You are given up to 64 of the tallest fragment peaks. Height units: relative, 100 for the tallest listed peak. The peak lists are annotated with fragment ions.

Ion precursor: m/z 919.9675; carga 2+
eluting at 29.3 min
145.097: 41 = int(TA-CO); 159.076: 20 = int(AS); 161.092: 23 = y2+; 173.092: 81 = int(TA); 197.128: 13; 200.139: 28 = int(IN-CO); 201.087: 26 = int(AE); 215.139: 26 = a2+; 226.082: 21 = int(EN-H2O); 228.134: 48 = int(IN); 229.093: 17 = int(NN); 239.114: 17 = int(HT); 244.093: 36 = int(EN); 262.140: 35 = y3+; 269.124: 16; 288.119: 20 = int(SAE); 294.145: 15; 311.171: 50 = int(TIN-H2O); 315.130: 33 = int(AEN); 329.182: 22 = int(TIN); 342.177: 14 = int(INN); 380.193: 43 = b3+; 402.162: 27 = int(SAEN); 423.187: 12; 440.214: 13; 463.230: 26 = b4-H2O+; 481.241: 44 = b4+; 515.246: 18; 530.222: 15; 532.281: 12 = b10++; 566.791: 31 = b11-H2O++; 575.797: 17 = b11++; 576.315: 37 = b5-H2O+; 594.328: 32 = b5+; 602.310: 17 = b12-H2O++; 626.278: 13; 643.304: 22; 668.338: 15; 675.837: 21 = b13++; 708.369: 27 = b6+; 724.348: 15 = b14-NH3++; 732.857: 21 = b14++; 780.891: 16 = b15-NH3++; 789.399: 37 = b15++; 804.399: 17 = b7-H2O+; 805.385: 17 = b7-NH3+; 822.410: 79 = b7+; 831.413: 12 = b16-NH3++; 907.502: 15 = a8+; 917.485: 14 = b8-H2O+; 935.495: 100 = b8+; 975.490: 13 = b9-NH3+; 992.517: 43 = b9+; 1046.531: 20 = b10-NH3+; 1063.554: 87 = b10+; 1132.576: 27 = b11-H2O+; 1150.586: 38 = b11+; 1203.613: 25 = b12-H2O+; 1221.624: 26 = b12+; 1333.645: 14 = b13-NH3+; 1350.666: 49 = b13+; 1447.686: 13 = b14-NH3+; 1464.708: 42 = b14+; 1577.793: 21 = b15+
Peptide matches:
- LEHTINNLGASAENLTAA	near certain
Modified residues: none
Chemical formula: C77H127N23O29
Share of listed intensity explained: 92%
Bonds covered: 14 of 17
Protein: Flagellin (fla, L7VMT1)
Stretches of unproven order: L1-H3

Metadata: Sample conditions: organism: SEM1b microbial consortium (Ruminiclostridium thermocellum, Coprothermobacter proteolyticus, Methanothermobacter thermautotrophicus and others); material: cells from culture; medium: spruce cellulose medium; time: 38 h. enzyme=trypsin. The measurements used Q Exactive as the mass spectrometer and HCD for fragmentation.